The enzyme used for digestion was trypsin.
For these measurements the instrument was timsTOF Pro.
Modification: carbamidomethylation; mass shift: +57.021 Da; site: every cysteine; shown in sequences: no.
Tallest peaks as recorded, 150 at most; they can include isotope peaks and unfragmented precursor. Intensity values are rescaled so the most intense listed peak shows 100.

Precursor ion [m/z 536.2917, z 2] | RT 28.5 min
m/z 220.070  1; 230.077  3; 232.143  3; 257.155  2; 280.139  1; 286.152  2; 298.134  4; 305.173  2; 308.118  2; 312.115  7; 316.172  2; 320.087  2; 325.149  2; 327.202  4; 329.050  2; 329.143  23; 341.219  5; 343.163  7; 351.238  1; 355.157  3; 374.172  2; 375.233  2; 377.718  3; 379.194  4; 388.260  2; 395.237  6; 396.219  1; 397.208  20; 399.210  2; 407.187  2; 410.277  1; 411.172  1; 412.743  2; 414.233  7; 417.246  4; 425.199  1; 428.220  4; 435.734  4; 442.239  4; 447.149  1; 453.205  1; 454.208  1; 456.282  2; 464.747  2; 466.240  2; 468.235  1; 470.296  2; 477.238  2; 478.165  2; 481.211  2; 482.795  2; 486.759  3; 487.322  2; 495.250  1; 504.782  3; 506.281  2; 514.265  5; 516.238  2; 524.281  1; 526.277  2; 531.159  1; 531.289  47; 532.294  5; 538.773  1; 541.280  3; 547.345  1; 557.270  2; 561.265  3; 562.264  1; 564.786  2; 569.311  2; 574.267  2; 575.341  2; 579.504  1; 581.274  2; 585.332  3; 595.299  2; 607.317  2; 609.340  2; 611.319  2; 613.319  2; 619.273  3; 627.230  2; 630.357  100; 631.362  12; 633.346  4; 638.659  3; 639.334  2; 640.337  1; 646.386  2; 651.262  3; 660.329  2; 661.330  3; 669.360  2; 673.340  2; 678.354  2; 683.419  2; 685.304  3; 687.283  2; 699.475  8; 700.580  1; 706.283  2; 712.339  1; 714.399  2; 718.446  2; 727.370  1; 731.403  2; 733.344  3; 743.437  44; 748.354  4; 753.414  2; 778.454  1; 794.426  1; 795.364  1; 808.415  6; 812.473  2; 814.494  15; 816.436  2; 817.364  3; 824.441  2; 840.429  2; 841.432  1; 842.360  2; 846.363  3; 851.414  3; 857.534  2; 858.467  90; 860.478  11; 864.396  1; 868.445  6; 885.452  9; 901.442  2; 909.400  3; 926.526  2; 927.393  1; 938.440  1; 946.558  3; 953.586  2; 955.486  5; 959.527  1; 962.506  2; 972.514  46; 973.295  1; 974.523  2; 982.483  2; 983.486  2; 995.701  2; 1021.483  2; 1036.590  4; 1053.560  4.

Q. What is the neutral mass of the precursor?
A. 1070.569 Da, found by subtracting 1.00728 from the m/z and multiplying the difference by 2.

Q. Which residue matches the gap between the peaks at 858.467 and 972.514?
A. The gap comes to 114.047. The residue that fits is asparagine (N), residue mass 114.043.

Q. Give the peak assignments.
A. internal ND (230.08); y2-H2O (286.15); internal IVN (327.20); b3 (329.14); internal NDI (343.16); y3 (417.25); b4-NH3 (425.20); y8++ (486.76); y4-NH3 (514.27); y4 (531.29); y4 M+1 (532.29); y5 (630.36); y5 M+1 (631.36); y6 (743.44); y7 (858.47); y8-NH3 (955.49); y8 (972.51)

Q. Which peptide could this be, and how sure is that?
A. VNDIVNLER (confident)

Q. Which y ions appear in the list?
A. y3, y4, y5, y6, y7 and y8.